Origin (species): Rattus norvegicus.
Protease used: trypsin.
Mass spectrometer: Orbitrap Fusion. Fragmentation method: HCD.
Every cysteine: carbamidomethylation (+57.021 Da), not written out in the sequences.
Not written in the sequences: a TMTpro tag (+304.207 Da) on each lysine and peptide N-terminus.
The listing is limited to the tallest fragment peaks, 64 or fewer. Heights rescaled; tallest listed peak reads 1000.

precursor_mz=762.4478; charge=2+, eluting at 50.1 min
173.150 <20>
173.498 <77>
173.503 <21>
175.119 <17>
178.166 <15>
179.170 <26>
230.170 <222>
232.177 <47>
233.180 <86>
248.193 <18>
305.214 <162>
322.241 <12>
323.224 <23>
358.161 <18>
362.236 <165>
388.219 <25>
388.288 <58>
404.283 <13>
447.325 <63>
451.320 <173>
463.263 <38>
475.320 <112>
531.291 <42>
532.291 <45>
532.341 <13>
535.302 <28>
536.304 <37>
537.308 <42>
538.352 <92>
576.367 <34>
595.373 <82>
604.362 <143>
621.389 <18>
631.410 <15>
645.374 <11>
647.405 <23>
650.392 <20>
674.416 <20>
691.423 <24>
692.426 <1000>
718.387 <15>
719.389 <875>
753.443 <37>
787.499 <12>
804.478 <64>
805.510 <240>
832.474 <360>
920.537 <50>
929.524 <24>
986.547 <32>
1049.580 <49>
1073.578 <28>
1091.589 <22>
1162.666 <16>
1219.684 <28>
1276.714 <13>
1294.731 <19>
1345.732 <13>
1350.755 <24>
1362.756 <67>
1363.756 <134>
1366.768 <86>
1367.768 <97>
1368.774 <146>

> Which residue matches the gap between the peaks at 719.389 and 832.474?
A residue mass of 113.084, that of leucine or isoleucine (L/I), matches the observed gap of 113.085.

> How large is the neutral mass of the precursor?
From (m/z − 1.00728) × 2 we get 1522.881 Da.

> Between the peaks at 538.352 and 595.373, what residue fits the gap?
The match is glycine (G): gap 57.021, residue mass 57.021.

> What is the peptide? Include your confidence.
{"GLEDLPGSK": 0.99}

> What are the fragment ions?
451.320 y1 | 538.352 y2 | 595.373 y3 | 692.426 y4 | 805.510 y5 | 920.537 y6 | 1049.580 y7 | 1162.666 y8 | 362.236 b1 | 475.320 b2 | 604.362 b3 | 719.389 b4 | 832.474 b5 | 929.524 b6 | 986.547 b7 | 1073.578 b8 | 674.416 y4-18 | 787.499 y5-18 | 447.325 a2 | 576.367 a3 | 804.478 a5 | 753.443 prec-18^2 | 358.161 LED internal | 305.214 tag ion

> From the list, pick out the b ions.
b1, b2, b3, b4, b5, b6, b7 and b8.

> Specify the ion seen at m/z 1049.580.
At m/z 1049.580: y7, corresponding to the last 7 residues (EDLPGSK), charge 1+.